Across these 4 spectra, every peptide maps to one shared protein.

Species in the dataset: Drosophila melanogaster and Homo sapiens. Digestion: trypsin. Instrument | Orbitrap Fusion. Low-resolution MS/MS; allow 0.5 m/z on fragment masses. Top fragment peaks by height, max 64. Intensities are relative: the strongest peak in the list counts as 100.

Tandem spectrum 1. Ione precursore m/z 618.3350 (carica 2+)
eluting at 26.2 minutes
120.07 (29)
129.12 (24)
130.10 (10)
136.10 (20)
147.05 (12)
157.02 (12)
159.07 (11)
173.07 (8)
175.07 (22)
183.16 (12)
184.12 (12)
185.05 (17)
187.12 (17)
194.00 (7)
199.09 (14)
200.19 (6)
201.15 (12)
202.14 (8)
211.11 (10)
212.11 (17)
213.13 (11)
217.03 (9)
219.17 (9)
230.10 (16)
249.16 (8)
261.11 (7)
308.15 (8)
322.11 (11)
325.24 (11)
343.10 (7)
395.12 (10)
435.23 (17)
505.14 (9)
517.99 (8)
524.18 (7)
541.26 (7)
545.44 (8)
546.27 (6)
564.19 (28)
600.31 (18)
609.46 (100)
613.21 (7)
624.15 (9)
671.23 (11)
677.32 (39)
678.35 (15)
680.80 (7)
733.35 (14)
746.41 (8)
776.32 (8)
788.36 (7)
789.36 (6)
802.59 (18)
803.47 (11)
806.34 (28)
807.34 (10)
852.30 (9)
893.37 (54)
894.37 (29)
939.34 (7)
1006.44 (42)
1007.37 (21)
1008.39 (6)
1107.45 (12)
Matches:
* QTLSEIELFR (99%)
What each peak is: imm. F (120.07) | y1-H2O (157.02) | y1 (175.07) | b2-H2O (212.11) | b2 (230.10) | y2 (322.11) | b3 (343.10) | y3 (435.23) | b5-H2O (541.26) | y4 (564.19) | parent-H2O(2+) (609.46) | y5 (677.32) | y5 M+1 (678.35) | y6-H2O (788.36) | y6 (806.34) | y6 M+1 (807.34) | y7 (893.37) | y7 M+1 (894.37) | y8 (1006.44) | y8 M+1 (1007.37) | y9 (1107.45)

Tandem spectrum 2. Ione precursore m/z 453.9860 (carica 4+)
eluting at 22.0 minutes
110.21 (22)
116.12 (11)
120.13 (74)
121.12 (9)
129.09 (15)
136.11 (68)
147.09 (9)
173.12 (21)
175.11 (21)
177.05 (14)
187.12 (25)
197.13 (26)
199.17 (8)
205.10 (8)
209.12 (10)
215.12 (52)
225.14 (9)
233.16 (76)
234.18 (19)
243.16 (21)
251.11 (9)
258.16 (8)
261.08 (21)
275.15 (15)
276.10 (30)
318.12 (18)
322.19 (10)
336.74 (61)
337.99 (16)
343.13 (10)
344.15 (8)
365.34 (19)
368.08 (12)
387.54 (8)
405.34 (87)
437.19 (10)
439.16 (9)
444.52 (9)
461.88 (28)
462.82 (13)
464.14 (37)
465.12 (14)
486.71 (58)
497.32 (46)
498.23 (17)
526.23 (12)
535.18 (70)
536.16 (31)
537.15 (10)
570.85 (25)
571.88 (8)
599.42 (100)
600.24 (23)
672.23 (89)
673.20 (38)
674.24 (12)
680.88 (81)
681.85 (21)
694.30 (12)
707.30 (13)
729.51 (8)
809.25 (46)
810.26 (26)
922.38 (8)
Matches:
* ELLPYGFAIHHAGMTR (99%)
What each peak is: imm. F (120.13) | imm. Y (136.11) | y1 (175.11) | a2 (215.12) | b2 (243.16) | y2 (276.10) | y6(2+) (336.74) | y7(2+) (405.34) | b8-H2O(2+) (437.19) | y8(2+) (461.88) | y4 (464.14) | y4 M+1 (465.12) | y13(3+) (486.71) | y9(2+) (497.32) | y5 (535.18) | y5 M+1 (536.16) | y10(2+) (570.85) | y11(2+) (599.42) | y6 (672.23) | y12(2+) (680.88) | y13(2+) (729.51) | y7 (809.25) | y7 M+1 (810.26) | y8 (922.38)

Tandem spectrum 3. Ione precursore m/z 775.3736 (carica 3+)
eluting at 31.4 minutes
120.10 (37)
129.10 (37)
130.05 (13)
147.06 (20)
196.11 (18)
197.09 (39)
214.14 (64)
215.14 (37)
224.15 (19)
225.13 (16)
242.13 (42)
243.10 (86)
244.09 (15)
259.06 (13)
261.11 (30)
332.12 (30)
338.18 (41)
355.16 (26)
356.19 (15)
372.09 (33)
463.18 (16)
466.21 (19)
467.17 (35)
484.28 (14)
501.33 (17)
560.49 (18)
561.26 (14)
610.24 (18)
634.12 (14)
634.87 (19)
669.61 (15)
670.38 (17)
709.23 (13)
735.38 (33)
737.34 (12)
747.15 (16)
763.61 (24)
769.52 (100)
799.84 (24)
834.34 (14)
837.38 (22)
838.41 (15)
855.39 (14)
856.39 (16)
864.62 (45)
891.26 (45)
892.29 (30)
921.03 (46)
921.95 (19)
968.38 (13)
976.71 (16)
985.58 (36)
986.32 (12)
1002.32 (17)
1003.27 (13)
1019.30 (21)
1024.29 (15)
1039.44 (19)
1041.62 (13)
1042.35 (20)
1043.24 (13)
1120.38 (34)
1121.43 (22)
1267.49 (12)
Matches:
* QLLELEEMAFTQGSHFMANK (99%)
What each peak is: imm. F (120.10) | y1-H2O (129.10) | y1 (147.06) | a2 (214.14) | b2-H2O (224.15) | b2 (242.13) | y2-H2O (243.10) | y2 (261.11) | y3 (332.12) | b3-NH3 (338.18) | b3 (355.16) | y4 (463.18) | b4-H2O (466.21) | b4-NH3 (467.17) | b4 (484.28) | y5 (610.24) | y11(2+) (634.12) | y12(2+) (669.61) | y13(2+) (735.38) | parent-H2O(3+) (769.52) | y14(2+) (799.84) | y7 (834.34) | b7-H2O (837.38) | b7-H2O M+1 (838.41) | b7 (855.39) | y15(2+) (864.62) | y8 (891.26) | y8 M+1 (892.29) | y16(2+) (921.03) | b8-H2O (968.38) | y17(2+) (985.58) | b8 (986.32) | y9 (1019.30) | b9-H2O (1039.44) | y18(2+) (1042.35) | y10 (1120.38) | y10 M+1 (1121.43) | y11 (1267.49)

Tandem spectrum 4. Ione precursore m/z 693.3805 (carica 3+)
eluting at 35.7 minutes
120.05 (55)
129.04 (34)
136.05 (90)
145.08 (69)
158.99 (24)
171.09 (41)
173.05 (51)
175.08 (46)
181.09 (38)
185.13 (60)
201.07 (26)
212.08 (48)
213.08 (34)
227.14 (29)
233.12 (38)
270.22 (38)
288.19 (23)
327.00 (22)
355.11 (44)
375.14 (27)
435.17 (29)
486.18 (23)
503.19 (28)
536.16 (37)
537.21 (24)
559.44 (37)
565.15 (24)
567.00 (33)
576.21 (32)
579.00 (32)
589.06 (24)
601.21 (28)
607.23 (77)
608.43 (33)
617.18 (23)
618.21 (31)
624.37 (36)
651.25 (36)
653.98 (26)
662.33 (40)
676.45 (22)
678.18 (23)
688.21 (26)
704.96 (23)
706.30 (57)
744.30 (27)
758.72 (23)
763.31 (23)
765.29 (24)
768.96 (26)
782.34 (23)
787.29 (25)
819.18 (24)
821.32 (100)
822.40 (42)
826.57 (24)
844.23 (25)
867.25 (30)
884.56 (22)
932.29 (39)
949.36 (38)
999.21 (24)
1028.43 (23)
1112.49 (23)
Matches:
* LVGLSATLPNYQDVATFLR (99%)
What each peak is: imm. F (120.05) | imm. Y (136.05) | y1 (175.08) | a2 (185.13) | y2 (288.19) | y3 (435.17) | y4 (536.16) | b11(2+) (565.15) | y5 (607.23) | y5 M+1 (608.43) | y11(2+) (662.33) | y6-H2O (688.21) | y6 (706.30) | y7 (821.32) | y8 (949.36) | y9 (1112.49)

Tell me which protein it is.
U5 small nuclear ribonucleoprotein 200 kDa helicase (Brr2, Q9VUV9, Drosophila melanogaster).